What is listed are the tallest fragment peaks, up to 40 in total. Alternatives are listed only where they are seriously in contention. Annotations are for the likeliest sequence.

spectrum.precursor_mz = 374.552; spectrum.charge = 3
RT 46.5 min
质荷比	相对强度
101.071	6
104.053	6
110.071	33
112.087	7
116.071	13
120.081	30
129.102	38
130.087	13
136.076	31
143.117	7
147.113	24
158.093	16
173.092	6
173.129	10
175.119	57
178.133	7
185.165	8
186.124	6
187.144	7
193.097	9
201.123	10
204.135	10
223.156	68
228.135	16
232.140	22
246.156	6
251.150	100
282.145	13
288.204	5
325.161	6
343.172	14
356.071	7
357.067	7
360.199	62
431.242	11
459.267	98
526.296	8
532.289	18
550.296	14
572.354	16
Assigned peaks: immonium Q at 101.071, immonium H at 110.071, immonium R-NH3 at 112.087, y1-NH3 at 158.093, y1 at 175.119, a2 at 223.156, VQ internal at 228.135, y2 at 232.140, b2 at 251.150, y3-NH3 at 343.172, y3 at 360.199, b4-H2O at 431.242, y4 at 459.267, b5-H2O at 532.289, b5 at 550.296, y5 at 572.354
Peptide candidates:
  HIPTTIVQGR	99%
Molecular formula: C49H84N16O14
Monoisotopic mass: 1120.6353 Da
Explained intensity: 66%
Observed mass: 1120.634 Da
Stretches of unproven order: H1-I2, P3-T5

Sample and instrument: This one is from Dreissena rostriformis bugensis. Sample conditions: material: digestive gland. Digestion protease: trypsin. Acquisition instrument: Q Exactive HF-X.